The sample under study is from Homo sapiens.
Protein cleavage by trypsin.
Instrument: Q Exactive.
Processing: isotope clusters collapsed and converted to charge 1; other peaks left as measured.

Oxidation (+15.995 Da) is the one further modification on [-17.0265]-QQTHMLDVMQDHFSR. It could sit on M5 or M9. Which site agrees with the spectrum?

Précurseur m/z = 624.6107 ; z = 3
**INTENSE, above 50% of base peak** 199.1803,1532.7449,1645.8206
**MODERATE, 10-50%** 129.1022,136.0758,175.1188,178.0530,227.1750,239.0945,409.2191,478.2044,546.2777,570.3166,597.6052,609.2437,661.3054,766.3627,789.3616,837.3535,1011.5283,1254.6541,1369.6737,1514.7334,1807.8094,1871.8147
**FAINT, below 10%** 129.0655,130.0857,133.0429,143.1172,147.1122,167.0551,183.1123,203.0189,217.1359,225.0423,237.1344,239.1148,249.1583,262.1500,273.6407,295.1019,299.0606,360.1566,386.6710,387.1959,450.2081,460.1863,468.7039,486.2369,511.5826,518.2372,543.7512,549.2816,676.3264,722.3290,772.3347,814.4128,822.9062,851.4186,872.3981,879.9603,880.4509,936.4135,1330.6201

M9 bears the modification, and the peptide is [-17.0265]-QQTHMLDVM[+15.9949]QDHFSR. The fragment evidence, b5 at 609.2437, b6 at 722.3290 and b7 at 837.3535, agrees with M9 but not with M5.

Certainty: 0.99
Peak annotations: 837.3535: b7; 175.1188: y1; 546.2777: y4; 478.2044: b4; 1871.8147: prec; 789.3616: y6; 609.2437: b5; 409.2191: y3; 661.3054: y5; 450.2081: a4; 262.1500: y2; 936.4135: prec(2+); 772.3347: y6-17; 722.3290: b6; 273.6407: y4(2+); 1330.6201: y11-64; 872.3981: y7-64; 360.1566: MLD internal; 386.6710: y6-17(2+); 486.2369: y8-64(2+); 518.2372: y8(2+); 468.7039: y7(2+)